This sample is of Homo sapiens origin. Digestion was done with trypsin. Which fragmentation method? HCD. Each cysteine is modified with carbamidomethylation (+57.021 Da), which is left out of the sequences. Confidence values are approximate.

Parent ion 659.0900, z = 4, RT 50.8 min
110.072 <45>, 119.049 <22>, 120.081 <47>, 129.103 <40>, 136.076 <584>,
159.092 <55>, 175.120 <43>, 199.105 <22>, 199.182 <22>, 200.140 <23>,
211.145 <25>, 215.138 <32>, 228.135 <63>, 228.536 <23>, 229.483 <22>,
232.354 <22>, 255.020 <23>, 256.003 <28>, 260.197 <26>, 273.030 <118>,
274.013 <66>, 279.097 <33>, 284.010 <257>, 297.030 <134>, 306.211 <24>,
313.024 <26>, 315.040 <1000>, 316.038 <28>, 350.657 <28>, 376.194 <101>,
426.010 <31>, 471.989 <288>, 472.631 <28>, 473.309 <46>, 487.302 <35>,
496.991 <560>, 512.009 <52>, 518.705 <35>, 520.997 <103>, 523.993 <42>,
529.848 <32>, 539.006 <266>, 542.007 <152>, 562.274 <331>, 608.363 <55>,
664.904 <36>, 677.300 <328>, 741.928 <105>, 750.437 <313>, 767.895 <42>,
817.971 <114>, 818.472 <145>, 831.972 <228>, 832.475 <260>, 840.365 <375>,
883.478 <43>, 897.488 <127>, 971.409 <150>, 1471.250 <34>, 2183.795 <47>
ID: KRPLLDLHIELNGYMYDWNSR
Assignment confidence: firm
Close rivals: none in contention
Modifications: none
Calculated mass: 2632.3220 Da
Intensity explained: 43%
Backbone bonds with an ion: 10 of 20
Protein: CASP8 and FADD-like apoptosis regulator (CFLAR, O15519)
Location: 436-456
Taxon: Homo sapiens
Interpreted peaks: {"136.076": "immonium Y", "840.365": "y6", "562.274": "y4", "677.300": "y5", "750.437": "b13++", "832.475": "b14++ isotope", "831.972": "b14++", "971.409": "y7", "897.488": "b15++", "741.928": "b13-NH3++", "376.194": "y3", "159.092": "immonium W", "608.363": "b10++", "110.072": "immonium H", "175.120": "y1", "664.904": "b11++", "487.302": "b8++"}